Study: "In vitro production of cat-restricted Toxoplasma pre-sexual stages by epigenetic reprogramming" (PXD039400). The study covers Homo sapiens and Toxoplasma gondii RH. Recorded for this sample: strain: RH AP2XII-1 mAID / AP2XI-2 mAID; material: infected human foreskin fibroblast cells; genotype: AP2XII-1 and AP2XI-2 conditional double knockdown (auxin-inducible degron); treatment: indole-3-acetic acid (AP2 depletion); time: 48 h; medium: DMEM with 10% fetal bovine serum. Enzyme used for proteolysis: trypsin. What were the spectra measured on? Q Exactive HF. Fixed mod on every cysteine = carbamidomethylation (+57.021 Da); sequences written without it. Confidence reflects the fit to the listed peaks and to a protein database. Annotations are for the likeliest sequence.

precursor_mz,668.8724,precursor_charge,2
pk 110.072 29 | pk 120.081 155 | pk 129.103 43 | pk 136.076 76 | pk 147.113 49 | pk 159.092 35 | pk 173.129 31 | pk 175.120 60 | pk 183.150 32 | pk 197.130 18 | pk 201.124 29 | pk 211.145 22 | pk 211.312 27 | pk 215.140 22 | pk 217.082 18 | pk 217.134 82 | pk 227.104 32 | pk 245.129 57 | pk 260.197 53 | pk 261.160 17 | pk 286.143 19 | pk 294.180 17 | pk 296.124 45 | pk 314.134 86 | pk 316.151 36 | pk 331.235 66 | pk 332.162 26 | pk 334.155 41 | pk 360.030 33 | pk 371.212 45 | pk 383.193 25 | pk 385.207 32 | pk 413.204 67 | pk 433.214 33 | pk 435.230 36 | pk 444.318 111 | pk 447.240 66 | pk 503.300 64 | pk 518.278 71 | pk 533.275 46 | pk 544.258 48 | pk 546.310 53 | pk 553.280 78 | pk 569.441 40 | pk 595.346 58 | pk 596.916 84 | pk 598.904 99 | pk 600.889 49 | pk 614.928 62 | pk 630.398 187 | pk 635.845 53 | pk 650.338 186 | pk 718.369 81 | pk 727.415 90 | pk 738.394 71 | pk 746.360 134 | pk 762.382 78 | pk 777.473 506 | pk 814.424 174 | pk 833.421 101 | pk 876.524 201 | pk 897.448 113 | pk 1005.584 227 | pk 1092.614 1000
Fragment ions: y1 at 147.113, y2 at 260.197, y3 at 331.235, y4 at 444.318, y5 at 630.398, y6 at 777.473, y7 at 876.524, y8 at 1005.584, y8++ at 503.300, y9 at 1092.614, y10++ at 595.346, b2 at 245.129, b3 at 332.162, y1-H2O at 129.103, a2 at 217.134, int. SE at 217.082, int. PSE-H2O at 296.124, int. PSE at 314.134, int. SEV at 316.151, int. FW at 334.155, int. PSEV at 413.204, int. FWL at 447.240, int. FWLA at 518.278, int. VFWL at 546.310, immonium F at 120.081, immonium W at 159.092
Sequence: FPSEVFWLALK, 0.99
Modified residues: none; Mass error: +5.6 ppm; Protein: RING-type E3 ubiquitin transferase (BN1205_079755, V5BD48); Measured neutral mass: 1335.730 Da; Order not shown by the fragments: none